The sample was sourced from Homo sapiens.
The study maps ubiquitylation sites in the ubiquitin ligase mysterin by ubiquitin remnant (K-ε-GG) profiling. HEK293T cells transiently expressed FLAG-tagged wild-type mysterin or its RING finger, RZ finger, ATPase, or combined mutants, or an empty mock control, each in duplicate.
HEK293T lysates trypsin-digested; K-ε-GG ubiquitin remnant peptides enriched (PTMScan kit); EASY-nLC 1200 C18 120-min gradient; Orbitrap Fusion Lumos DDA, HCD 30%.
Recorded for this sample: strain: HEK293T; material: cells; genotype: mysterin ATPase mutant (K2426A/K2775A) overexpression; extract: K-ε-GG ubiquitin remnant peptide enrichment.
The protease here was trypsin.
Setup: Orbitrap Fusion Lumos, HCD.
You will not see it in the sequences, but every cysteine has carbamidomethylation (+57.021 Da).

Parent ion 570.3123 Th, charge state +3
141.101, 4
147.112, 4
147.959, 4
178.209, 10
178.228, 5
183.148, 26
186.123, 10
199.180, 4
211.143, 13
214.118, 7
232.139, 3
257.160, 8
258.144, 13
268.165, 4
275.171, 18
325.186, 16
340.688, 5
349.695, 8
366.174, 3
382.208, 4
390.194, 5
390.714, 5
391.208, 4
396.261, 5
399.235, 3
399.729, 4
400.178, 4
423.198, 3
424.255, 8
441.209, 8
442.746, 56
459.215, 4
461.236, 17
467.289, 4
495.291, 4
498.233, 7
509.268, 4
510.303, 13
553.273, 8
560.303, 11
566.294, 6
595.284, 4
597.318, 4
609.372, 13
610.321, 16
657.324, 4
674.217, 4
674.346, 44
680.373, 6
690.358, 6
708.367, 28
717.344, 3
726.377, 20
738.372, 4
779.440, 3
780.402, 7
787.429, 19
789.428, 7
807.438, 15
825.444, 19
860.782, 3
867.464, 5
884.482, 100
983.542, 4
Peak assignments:
147.112  y1+ +K
275.171  y2+ +Q
390.194  y3+ +D
461.236  y4+ +A
560.303  y5+ +V
674.346  y6+ +N
787.429  y7+ +L
884.482  y8+ +P
442.746  y8++
983.542  y9+ +V
459.215  b3+ +ESK[GG]
726.377  b6+ +GPI
825.444  b7+ +V
257.160  y2-H2O+
258.144  y2-NH3+
657.324  y6-NH3+
441.209  b3-H2O+
498.233  b4-H2O+
595.284  b5-H2O+
708.367  b6-H2O+
807.438  b7-H2O+
183.148  PI-CO internal
186.123  NV-CO internal
211.143  PI internal
214.118  NV internal
268.165  GPI internal
325.186  PLN internal
424.255  VPLN internal
495.291  PLNVA internal
510.303  K[GG]GPI internal
610.321  PLNVAD internal
Candidate peptides:
#1 ESK[GG]GPIVPLNVADQK (prob. 99%)
Formula: C74H125N21O25
Calculated monoisotopic mass: 1707.9155 Da
Precursor mass error: -0.3 ppm
Bonds covered: 10 of 14
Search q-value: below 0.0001
Protein match: Solute carrier family 12 member 2 (SLC12A2, P55011)
Neutral mass: 1707.915 Da
Residues the ladder does not order: E1-K3, G4-I6